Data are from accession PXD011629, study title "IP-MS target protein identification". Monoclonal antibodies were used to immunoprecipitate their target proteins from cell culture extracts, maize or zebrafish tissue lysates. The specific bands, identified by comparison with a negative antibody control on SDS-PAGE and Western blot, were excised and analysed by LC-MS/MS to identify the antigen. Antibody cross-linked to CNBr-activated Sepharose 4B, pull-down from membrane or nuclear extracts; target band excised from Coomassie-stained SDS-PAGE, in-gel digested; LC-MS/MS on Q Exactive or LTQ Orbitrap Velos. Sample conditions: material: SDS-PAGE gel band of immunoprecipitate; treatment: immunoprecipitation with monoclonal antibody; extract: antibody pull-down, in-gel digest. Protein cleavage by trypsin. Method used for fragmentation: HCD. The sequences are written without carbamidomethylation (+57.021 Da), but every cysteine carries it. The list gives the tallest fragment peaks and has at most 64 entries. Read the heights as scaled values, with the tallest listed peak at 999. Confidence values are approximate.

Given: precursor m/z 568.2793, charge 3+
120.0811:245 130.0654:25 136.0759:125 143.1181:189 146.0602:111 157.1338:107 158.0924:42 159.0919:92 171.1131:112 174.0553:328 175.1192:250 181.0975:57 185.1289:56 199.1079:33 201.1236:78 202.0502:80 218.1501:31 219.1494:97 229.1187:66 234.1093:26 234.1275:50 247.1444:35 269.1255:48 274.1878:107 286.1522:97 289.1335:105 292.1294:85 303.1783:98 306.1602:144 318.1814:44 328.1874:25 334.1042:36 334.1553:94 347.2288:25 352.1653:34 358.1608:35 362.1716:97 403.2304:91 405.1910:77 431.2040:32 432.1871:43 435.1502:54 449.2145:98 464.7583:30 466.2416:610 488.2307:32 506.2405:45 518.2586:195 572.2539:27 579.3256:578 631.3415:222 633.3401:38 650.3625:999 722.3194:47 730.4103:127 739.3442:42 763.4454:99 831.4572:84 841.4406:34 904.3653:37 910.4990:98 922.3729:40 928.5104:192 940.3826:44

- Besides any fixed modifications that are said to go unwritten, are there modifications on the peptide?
  Yes, dioxidation on W7.

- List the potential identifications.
  WFATTDW[+31.9898]IAIYQR (fairly confident, 90%)

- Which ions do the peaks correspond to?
  - y5, 650.3625
- y3, 466.2416
- y4, 579.3256
- y1, 175.1192
- imm F, 120.0811
- a2, 306.1602
- imm Y, 136.0759
- IA-CO internal, 157.1338
- y6, 763.4454
- y3-NH3, 449.2145
- y2, 303.1783
- y2-NH3, 286.1522
- b2, 334.1553
- imm W, 159.0919
- YQ internal, 292.1294
- b3, 405.1910
- IA internal, 185.1289
- TDW[+31.9898] internal, 435.1502
- b6, 722.3194
- b4, 506.2405
- b7, 940.3826
- y1-NH3, 158.0924
- b7-H2O, 922.3729
- y5-NH3, 633.3401
- DW[+31.9898] internal, 334.1042
- b4-H2O, 488.2307

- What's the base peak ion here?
  The signal at m/z 650.3625 is annotated y5: the last 5 residues (AIYQR), charge 1+.